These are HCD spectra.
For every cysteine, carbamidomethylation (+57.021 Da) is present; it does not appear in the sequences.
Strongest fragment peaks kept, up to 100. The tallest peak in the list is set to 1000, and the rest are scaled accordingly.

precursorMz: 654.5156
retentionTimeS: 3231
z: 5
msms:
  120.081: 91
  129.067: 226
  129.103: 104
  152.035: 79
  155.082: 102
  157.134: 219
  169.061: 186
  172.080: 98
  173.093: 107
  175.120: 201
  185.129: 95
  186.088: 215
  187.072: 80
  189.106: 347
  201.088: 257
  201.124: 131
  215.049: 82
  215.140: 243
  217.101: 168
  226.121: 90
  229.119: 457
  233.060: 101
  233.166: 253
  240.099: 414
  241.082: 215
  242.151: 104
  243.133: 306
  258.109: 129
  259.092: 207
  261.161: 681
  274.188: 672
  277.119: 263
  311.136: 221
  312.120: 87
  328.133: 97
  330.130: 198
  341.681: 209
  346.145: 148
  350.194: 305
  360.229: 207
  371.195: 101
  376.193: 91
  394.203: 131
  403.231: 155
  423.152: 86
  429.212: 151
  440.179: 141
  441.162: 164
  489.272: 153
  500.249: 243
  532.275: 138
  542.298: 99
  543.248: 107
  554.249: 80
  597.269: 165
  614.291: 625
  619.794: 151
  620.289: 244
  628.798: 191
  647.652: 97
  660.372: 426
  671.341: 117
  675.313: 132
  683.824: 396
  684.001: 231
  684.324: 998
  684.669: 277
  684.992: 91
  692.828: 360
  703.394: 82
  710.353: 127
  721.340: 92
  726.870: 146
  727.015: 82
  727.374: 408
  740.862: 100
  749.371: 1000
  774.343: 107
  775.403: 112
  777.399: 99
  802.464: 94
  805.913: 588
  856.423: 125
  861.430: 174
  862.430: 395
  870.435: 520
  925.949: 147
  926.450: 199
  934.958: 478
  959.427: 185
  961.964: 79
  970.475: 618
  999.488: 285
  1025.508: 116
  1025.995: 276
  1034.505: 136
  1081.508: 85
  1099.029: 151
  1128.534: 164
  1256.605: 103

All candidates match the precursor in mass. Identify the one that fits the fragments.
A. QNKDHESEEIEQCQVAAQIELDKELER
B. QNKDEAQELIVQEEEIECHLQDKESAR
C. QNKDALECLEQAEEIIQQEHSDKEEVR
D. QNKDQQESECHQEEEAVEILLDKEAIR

Answer: C
How many b and y ions match? 1 for A, 1 for B, 20 for C and 2 for D.

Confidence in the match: firm, 99%
Identified fragments: [(175.120, "y1"), (274.188, "y2"), (403.231, "y3"), (532.275, "y4"), (660.372, "y5"), (775.403, "y6"), (862.430, "y7"), (999.488, "y8"), (500.249, "y8++"), (1128.534, "y9"), (628.798, "y10++"), (692.828, "y11++"), (749.371, "y12++"), (805.913, "y13++"), (870.435, "y14++"), (934.958, "y15++"), (970.475, "y16++"), (1034.505, "y17++"), (1099.029, "y18++"), (959.427, "b8"), (619.794, "y10-H2O++"), (620.289, "y10-NH3++"), (683.824, "y11-H2O++"), (740.862, "y12-NH3++"), (861.430, "y14-H2O++"), (925.949, "y15-H2O++"), (926.450, "y15-NH3++"), (961.964, "y16-NH3++"), (1025.508, "y17-H2O++"), (1025.995, "y17-NH3++"), (157.134, "AL-CO internal"), (173.093, "AE-CO internal"), (185.129, "AL internal"), (187.072, "DA internal"), (201.088, "AE internal"), (201.124, "EV-CO internal"), (215.140, "LE-CO internal"), (229.119, "EV internal"), (240.099, "EQ-H2O internal"), (241.082, "EE-H2O internal"), (242.151, "IQ internal"), (243.133, "LE internal"), (258.109, "EQ internal"), (259.092, "EE internal"), (312.120, "AEE-H2O internal"), (330.130, "AEE internal"), (371.195, "LEQ internal"), (429.212, "NKDA internal")]